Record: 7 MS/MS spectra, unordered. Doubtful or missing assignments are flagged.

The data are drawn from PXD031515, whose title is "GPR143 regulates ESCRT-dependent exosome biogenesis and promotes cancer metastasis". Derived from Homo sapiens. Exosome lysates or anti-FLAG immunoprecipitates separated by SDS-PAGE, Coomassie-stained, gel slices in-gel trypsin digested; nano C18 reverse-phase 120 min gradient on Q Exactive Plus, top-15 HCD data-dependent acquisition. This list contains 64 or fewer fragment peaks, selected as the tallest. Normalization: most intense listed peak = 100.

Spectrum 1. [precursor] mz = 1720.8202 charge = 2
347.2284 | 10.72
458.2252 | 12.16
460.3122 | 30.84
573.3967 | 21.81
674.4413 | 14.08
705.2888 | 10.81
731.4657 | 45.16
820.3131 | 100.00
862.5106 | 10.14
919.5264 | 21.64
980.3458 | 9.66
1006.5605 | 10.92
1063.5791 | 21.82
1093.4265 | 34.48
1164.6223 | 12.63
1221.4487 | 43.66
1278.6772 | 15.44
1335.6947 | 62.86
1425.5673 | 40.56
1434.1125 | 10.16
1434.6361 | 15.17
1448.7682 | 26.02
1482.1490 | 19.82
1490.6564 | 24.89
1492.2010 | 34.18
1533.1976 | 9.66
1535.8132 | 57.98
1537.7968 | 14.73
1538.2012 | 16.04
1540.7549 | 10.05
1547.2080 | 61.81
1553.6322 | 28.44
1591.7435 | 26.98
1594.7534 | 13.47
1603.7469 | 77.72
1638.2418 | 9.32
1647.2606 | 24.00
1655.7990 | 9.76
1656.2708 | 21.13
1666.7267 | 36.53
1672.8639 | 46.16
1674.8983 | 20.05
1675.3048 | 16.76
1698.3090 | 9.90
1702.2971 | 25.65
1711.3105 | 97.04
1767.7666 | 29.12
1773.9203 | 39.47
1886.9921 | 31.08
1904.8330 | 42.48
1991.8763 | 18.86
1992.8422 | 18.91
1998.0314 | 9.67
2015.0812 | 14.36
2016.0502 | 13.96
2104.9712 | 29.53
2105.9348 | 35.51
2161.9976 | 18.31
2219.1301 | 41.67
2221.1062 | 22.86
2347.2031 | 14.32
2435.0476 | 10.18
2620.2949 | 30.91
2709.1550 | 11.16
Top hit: KEAESC(cam)DC(cam)LQGFQLTHSLGGGTGSGMGTLLISK picked at isotope +1 (50%); or KEAESC(cam)DC(cam)LQGFQLTHSLGGGTGSGMGTLLLSK picked at isotope +1 (50%)
Leucine and isoleucine cannot be told apart here.
Annotated peaks (best match):
347.2284 | 10.72 (y3)
458.2252 | 12.16 (b4)
460.3122 | 30.84 (y4)
573.3967 | 21.81 (y5)
674.4413 | 14.08 (y6)
705.2888 | 10.81 (b6)
731.4657 | 45.16 (y7)
820.3131 | 100.00 (b7)
862.5106 | 10.14 (y8)
919.5264 | 21.64 (y9)
980.3458 | 9.66 (b8)
1006.5605 | 10.92 (y10)
1063.5791 | 21.82 (y11)
1093.4265 | 34.48 (b9)
1164.6223 | 12.63 (y12)
1221.4487 | 43.66 (?)
1278.6772 | 15.44 (y14)
1335.6947 | 62.86 (y15)
1425.5673 | 40.56 (b12)
1434.1125 | 10.16 (b28²⁺)
1434.6361 | 15.17 (b28²⁺ isotope)
1448.7682 | 26.02 (y16)
1482.1490 | 19.82 (b29-NH3²⁺)
1490.6564 | 24.89 (b29²⁺)
1492.2010 | 34.18 (?)
1533.1976 | 9.66 (?)
1535.8132 | 57.98 (y17)
1537.7968 | 14.73 (?)
1538.2012 | 16.04 (b30-H2O²⁺)
1540.7549 | 10.05 (?)
1547.2080 | 61.81 (b30²⁺)
1553.6322 | 28.44 (b13)
1591.7435 | 26.98 (y31²⁺)
1594.7534 | 13.47 (b31-H2O²⁺)
1603.7469 | 77.72 (b31²⁺)
1638.2418 | 9.32 (b32-H2O²⁺)
1647.2606 | 24.00 (b32²⁺)
1655.7990 | 9.76 (?)
1656.2708 | 21.13 (y32²⁺)
1666.7267 | 36.53 (b14)
1672.8639 | 46.16 (y18)
1674.8983 | 20.05 (?)
1675.3048 | 16.76 (?)
1698.3090 | 9.90 (?)
1702.2971 | 25.65 (?)
1711.3105 | 97.04 (precursor-H2O²⁺)
1767.7666 | 29.12 (b15)
1773.9203 | 39.47 (y19)
1886.9921 | 31.08 (y20)
1904.8330 | 42.48 (b16)
1991.8763 | 18.86 (b17)
1992.8422 | 18.91 (?)
1998.0314 | 9.67 (y21-NH3)
2015.0812 | 14.36 (y21)
2016.0502 | 13.96 (?)
2104.9712 | 29.53 (b18)
2105.9348 | 35.51 (?)
2161.9976 | 18.31 (b19)
2219.1301 | 41.67 (y23)
2221.1062 | 22.86 (?)
2347.2031 | 14.32 (y24)
2435.0476 | 10.18 (?)
2620.2949 | 30.91 (y26)
2709.1550 | 11.16 (b26)

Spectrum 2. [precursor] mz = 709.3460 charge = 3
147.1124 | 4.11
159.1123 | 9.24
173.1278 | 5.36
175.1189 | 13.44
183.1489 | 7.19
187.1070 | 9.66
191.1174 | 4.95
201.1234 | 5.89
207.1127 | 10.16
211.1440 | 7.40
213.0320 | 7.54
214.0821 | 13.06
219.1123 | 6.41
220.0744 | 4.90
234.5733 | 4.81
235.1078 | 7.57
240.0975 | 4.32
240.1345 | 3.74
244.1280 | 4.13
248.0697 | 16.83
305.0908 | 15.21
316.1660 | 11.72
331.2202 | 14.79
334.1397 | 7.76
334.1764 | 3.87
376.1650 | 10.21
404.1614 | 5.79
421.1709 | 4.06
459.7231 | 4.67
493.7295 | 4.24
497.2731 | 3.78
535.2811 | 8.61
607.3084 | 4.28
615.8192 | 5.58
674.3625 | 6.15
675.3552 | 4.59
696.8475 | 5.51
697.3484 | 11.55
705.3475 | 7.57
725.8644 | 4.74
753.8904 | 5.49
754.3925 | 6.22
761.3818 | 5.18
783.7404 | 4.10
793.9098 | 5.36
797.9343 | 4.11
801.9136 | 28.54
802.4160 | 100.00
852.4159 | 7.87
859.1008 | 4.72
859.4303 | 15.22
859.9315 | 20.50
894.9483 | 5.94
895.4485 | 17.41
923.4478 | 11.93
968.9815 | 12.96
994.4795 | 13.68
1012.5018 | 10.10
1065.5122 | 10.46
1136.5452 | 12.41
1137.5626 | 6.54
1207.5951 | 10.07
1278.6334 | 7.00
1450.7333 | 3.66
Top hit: SC(cam)GVSLATAAAAAAAFGDEEKK picked at isotope +1 (99%)
Mods: carbamidomethylation on C2
Chemical formula: C89H145N25O33S
Annotated peaks:
147.1124 | 4.11 (y1)
159.1123 | 9.24 (?)
173.1278 | 5.36 (?)
175.1189 | 13.44 (?)
183.1489 | 7.19 (?)
187.1070 | 9.66 (?)
191.1174 | 4.95 (?)
201.1234 | 5.89 (?)
207.1127 | 10.16 (?)
211.1440 | 7.40 (?)
213.0320 | 7.54 (?)
214.0821 | 13.06 (?)
219.1123 | 6.41 (?)
220.0744 | 4.90 (a2)
234.5733 | 4.81 (?)
235.1078 | 7.57 (?)
240.0975 | 4.32 (?)
240.1345 | 3.74 (?)
244.1280 | 4.13 (GVS internal)
248.0697 | 16.83 (b2)
305.0908 | 15.21 (b3)
316.1660 | 11.72 (?)
331.2202 | 14.79 (?)
334.1397 | 7.76 (?)
334.1764 | 3.87 (?)
376.1650 | 10.21 (a4)
404.1614 | 5.79 (b4)
421.1709 | 4.06 (?)
459.7231 | 4.67 (?)
493.7295 | 4.24 (?)
497.2731 | 3.78 (?)
535.2811 | 8.61 (?)
607.3084 | 4.28 (?)
615.8192 | 5.58 (?)
674.3625 | 6.15 (?)
675.3552 | 4.59 (?)
696.8475 | 5.51 (?)
697.3484 | 11.55 (?)
705.3475 | 7.57 (y6)
725.8644 | 4.74 (y15²⁺)
753.8904 | 5.49 (?)
754.3925 | 6.22 (?)
761.3818 | 5.18 (y16²⁺)
783.7404 | 4.10 (?)
793.9098 | 5.36 (?)
797.9343 | 4.11 (?)
801.9136 | 28.54 (?)
802.4160 | 100.00 (?)
852.4159 | 7.87 (y7)
859.1008 | 4.72 (?)
859.4303 | 15.22 (?)
859.9315 | 20.50 (?)
894.9483 | 5.94 (?)
895.4485 | 17.41 (?)
923.4478 | 11.93 (y8)
968.9815 | 12.96 (?)
994.4795 | 13.68 (y9)
1012.5018 | 10.10 (?)
1065.5122 | 10.46 (y10)
1136.5452 | 12.41 (y11)
1137.5626 | 6.54 (y11 isotope)
1207.5951 | 10.07 (y12)
1278.6334 | 7.00 (y13)
1450.7333 | 3.66 (y15)

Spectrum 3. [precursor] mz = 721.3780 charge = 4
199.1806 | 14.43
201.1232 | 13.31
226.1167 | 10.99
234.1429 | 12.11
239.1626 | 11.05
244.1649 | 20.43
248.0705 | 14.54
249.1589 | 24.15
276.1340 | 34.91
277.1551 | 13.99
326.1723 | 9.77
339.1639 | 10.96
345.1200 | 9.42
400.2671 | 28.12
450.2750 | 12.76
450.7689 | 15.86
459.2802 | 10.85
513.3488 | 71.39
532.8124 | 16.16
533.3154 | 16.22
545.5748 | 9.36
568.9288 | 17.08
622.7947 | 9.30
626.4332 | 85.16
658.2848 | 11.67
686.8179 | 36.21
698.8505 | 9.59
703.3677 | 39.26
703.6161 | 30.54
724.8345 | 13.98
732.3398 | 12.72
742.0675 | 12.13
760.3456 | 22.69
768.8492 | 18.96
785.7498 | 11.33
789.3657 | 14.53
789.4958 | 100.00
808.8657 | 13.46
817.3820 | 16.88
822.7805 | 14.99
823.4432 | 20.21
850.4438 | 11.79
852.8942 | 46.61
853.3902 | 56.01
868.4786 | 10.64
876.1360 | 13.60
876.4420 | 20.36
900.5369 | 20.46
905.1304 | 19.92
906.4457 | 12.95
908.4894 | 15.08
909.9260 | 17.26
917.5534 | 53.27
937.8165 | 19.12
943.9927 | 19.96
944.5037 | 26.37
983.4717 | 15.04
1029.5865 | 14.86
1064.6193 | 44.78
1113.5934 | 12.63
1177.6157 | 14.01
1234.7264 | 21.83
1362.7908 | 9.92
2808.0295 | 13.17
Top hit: APSC(cam)LEAFRDPQFQGLFQYLLRPK picked at isotope +1 (95%)
Mods: carbamidomethylation on C4
Chemical formula: C133H201N35O35S
Annotated peaks:
199.1806 | 14.43 (?)
201.1232 | 13.31 (?)
226.1167 | 10.99 (PQ internal)
234.1429 | 12.11 (?)
239.1626 | 11.05 (?)
244.1649 | 20.43 (y2)
248.0705 | 14.54 (SC(cam) internal)
249.1589 | 24.15 (YL-CO internal)
276.1340 | 34.91 (QF internal)
277.1551 | 13.99 (YL internal)
326.1723 | 9.77 (?)
339.1639 | 10.96 (?)
345.1200 | 9.42 (PSC(cam) internal)
400.2671 | 28.12 (y3)
450.2750 | 12.76 (?)
450.7689 | 15.86 (y7-NH3²⁺)
459.2802 | 10.85 (y7²⁺)
513.3488 | 71.39 (y4)
532.8124 | 16.16 (y8²⁺)
533.3154 | 16.22 (y8²⁺ isotope)
545.5748 | 9.36 (?)
568.9288 | 17.08 (?)
622.7947 | 9.30 (b11²⁺)
626.4332 | 85.16 (y5)
658.2848 | 11.67 (b6)
686.8179 | 36.21 (b12²⁺)
698.8505 | 9.59 (?)
703.3677 | 39.26 (y23⁴⁺)
703.6161 | 30.54 (y23⁴⁺ isotope)
724.8345 | 13.98 (?)
732.3398 | 12.72 (?)
742.0675 | 12.13 (y18³⁺)
760.3456 | 22.69 (b13²⁺)
768.8492 | 18.96 (?)
785.7498 | 11.33 (?)
789.3657 | 14.53 (?)
789.4958 | 100.00 (y6)
808.8657 | 13.46 (?)
817.3820 | 16.88 (?)
822.7805 | 14.99 (y20³⁺)
823.4432 | 20.21 (?)
850.4438 | 11.79 (?)
852.8942 | 46.61 (b15²⁺)
853.3902 | 56.01 (b15²⁺ isotope)
868.4786 | 10.64 (?)
876.1360 | 13.60 (?)
876.4420 | 20.36 (?)
900.5369 | 20.46 (y7-NH3)
905.1304 | 19.92 (y22³⁺)
906.4457 | 12.95 (?)
908.4894 | 15.08 (?)
909.9260 | 17.26 (?)
917.5534 | 53.27 (y7)
937.8165 | 19.12 (?)
943.9927 | 19.96 (?)
944.5037 | 26.37 (?)
983.4717 | 15.04 (?)
1029.5865 | 14.86 (?)
1064.6193 | 44.78 (y8)
1113.5934 | 12.63 (?)
1177.6157 | 14.01 (?)
1234.7264 | 21.83 (y10)
1362.7908 | 9.92 (y11)
2808.0295 | 13.17 (?)

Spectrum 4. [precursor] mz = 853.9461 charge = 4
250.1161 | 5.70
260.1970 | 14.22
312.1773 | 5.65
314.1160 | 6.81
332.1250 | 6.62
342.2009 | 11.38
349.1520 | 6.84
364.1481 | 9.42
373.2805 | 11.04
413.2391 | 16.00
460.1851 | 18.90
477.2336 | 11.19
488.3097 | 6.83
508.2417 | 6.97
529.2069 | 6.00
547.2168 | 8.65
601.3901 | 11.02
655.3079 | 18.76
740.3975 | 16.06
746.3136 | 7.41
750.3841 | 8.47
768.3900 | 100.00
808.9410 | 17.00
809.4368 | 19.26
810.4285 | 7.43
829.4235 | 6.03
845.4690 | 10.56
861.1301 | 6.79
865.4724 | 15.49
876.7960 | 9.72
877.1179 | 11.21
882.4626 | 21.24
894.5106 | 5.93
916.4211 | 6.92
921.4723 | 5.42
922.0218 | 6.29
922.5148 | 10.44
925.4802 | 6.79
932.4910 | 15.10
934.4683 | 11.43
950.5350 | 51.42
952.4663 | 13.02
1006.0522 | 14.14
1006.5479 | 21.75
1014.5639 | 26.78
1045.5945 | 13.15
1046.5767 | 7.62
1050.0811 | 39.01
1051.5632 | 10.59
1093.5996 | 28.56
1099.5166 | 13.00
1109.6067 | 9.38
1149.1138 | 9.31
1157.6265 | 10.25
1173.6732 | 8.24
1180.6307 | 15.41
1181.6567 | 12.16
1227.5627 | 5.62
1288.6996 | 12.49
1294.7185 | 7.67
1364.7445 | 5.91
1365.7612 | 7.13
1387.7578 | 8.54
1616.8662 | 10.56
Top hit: KYSEFLPSM(ox)QSAQGLITQVDKLSEDIDLLK (99%)
Mods: oxidation on M9
Chemical formula: C151H246N36O51S
Annotated peaks:
250.1161 | 5.70 (?)
260.1970 | 14.22 (y2)
312.1773 | 5.65 (?)
314.1160 | 6.81 (PSM(ox)-H2O internal)
332.1250 | 6.62 (PSM(ox) internal)
342.2009 | 11.38 (IDL internal)
349.1520 | 6.84 (?)
364.1481 | 9.42 (SEF internal)
373.2805 | 11.04 (y3)
413.2391 | 16.00 (?)
460.1851 | 18.90 (PSM(ox)Q internal)
477.2336 | 11.19 (SEFL internal)
488.3097 | 6.83 (y4)
508.2417 | 6.97 (b4)
529.2069 | 6.00 (?)
547.2168 | 8.65 (PSM(ox)QS internal)
601.3901 | 11.02 (y5)
655.3079 | 18.76 (b5)
740.3975 | 16.06 (a6)
746.3136 | 7.41 (?)
750.3841 | 8.47 (b6-H2O)
768.3900 | 100.00 (b6)
808.9410 | 17.00 (y14²⁺)
809.4368 | 19.26 (y14²⁺ isotope)
810.4285 | 7.43 (?)
829.4235 | 6.03 (?)
845.4690 | 10.56 (y7)
861.1301 | 6.79 (?)
865.4724 | 15.49 (?)
876.7960 | 9.72 (?)
877.1179 | 11.21 (?)
882.4626 | 21.24 (y24³⁺)
894.5106 | 5.93 (?)
916.4211 | 6.92 (?)
921.4723 | 5.42 (?)
922.0218 | 6.29 (y16²⁺)
922.5148 | 10.44 (y16²⁺ isotope)
925.4802 | 6.79 (?)
932.4910 | 15.10 (y8)
934.4683 | 11.43 (b8-H2O)
950.5350 | 51.42 (y17²⁺)
952.4663 | 13.02 (b8)
1006.0522 | 14.14 (y18-NH3²⁺)
1006.5479 | 21.75 (y18-NH3²⁺ isotope)
1014.5639 | 26.78 (y18²⁺)
1045.5945 | 13.15 (?)
1046.5767 | 7.62 (?)
1050.0811 | 39.01 (y19²⁺)
1051.5632 | 10.59 (?)
1093.5996 | 28.56 (y20²⁺)
1099.5166 | 13.00 (b9)
1109.6067 | 9.38 (?)
1149.1138 | 9.31 (y21-NH3²⁺)
1157.6265 | 10.25 (y21²⁺)
1173.6732 | 8.24 (y10)
1180.6307 | 15.41 (?)
1181.6567 | 12.16 (?)
1227.5627 | 5.62 (b10)
1288.6996 | 12.49 (y11)
1294.7185 | 7.67 (?)
1364.7445 | 5.91 (?)
1365.7612 | 7.13 (?)
1387.7578 | 8.54 (y12)
1616.8662 | 10.56 (y14)

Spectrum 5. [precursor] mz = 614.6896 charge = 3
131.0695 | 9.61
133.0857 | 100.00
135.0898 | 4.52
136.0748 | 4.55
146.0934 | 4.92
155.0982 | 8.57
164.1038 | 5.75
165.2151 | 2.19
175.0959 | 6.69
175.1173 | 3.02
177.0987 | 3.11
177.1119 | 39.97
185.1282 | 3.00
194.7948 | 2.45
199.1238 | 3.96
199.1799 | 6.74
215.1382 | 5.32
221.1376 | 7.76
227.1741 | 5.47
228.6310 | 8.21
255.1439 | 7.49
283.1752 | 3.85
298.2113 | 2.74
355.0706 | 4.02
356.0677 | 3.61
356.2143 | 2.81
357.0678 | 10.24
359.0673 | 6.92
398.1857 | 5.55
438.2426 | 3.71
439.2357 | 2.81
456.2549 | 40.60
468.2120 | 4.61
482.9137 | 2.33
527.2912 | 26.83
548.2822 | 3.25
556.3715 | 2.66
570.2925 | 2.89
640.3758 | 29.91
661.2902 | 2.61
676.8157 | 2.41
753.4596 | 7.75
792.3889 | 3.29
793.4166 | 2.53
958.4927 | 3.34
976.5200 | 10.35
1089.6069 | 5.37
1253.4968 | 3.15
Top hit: none found

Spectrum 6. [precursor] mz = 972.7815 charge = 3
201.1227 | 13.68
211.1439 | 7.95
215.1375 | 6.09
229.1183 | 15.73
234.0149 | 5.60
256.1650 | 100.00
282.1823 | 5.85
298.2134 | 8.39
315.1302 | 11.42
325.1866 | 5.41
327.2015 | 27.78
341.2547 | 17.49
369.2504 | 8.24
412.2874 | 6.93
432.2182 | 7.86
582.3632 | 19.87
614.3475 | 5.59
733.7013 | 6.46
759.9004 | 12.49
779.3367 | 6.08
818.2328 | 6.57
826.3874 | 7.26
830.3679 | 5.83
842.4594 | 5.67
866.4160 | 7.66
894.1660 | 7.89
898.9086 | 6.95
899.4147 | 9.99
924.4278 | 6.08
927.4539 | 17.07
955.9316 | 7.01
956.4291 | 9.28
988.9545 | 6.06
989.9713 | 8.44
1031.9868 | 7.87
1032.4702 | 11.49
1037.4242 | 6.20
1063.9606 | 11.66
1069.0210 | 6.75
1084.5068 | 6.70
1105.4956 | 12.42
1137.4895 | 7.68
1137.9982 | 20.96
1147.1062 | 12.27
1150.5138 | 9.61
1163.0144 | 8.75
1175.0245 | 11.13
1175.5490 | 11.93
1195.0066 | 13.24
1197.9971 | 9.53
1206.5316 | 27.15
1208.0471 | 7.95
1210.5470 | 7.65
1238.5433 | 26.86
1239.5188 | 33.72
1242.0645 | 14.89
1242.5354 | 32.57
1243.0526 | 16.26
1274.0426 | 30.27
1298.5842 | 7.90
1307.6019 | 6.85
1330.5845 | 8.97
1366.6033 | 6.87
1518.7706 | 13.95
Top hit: unknown

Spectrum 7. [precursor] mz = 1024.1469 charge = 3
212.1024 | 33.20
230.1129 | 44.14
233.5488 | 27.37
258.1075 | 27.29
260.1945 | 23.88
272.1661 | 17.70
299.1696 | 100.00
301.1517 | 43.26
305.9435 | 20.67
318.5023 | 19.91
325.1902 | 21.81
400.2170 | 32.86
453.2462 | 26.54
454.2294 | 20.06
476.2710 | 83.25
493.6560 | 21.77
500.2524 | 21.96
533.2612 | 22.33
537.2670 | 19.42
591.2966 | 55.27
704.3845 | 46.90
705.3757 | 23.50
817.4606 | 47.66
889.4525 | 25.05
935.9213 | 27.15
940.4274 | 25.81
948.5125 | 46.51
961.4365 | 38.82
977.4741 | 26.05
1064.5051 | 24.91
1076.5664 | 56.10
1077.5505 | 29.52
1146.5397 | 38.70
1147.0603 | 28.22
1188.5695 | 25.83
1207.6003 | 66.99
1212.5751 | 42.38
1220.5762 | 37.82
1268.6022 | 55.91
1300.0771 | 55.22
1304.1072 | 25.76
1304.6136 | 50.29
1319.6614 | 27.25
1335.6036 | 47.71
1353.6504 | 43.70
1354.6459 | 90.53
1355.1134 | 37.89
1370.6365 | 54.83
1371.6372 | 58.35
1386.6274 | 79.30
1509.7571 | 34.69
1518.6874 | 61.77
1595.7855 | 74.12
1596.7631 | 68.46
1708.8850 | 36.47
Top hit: VAQTAC(cam)M(ox)SAC(cam)QHLSTSLMQMLLDSELK picked at isotope +1 (99%)
Mods: carbamidomethylation on C6, oxidation on M7 and carbamidomethylation on C10
Chemical formula: C125H213N35O44S5
Annotated peaks:
212.1024 | 33.20 (?)
230.1129 | 44.14 (?)
233.5488 | 27.37 (?)
258.1075 | 27.29 (?)
260.1945 | 23.88 (y2)
272.1661 | 17.70 (?)
299.1696 | 100.00 (b3)
301.1517 | 43.26 (AQT internal)
305.9435 | 20.67 (?)
318.5023 | 19.91 (?)
325.1902 | 21.81 (?)
400.2170 | 32.86 (b4)
453.2462 | 26.54 (b5-H2O)
454.2294 | 20.06 (b5-NH3)
476.2710 | 83.25 (y4)
493.6560 | 21.77 (?)
500.2524 | 21.96 (?)
533.2612 | 22.33 (?)
537.2670 | 19.42 (?)
591.2966 | 55.27 (y5)
704.3845 | 46.90 (y6)
705.3757 | 23.50 (y6 isotope)
817.4606 | 47.66 (y7)
889.4525 | 25.05 (?)
935.9213 | 27.15 (?)
940.4274 | 25.81 (?)
948.5125 | 46.51 (y8)
961.4365 | 38.82 (?)
977.4741 | 26.05 (?)
1064.5051 | 24.91 (?)
1076.5664 | 56.10 (y9)
1077.5505 | 29.52 (?)
1146.5397 | 38.70 (y20²⁺)
1147.0603 | 28.22 (y20²⁺ isotope)
1188.5695 | 25.83 (?)
1207.6003 | 66.99 (y10)
1212.5751 | 42.38 (?)
1220.5762 | 37.82 (?)
1268.6022 | 55.91 (?)
1300.0771 | 55.22 (y22²⁺)
1304.1072 | 25.76 (?)
1304.6136 | 50.29 (?)
1319.6614 | 27.25 (?)
1335.6036 | 47.71 (y23²⁺)
1353.6504 | 43.70 (?)
1354.6459 | 90.53 (?)
1355.1134 | 37.89 (?)
1370.6365 | 54.83 (?)
1371.6372 | 58.35 (?)
1386.6274 | 79.30 (?)
1509.7571 | 34.69 (?)
1518.6874 | 61.77 (?)
1595.7855 | 74.12 (y14)
1596.7631 | 68.46 (y14 isotope)
1708.8850 | 36.47 (y15)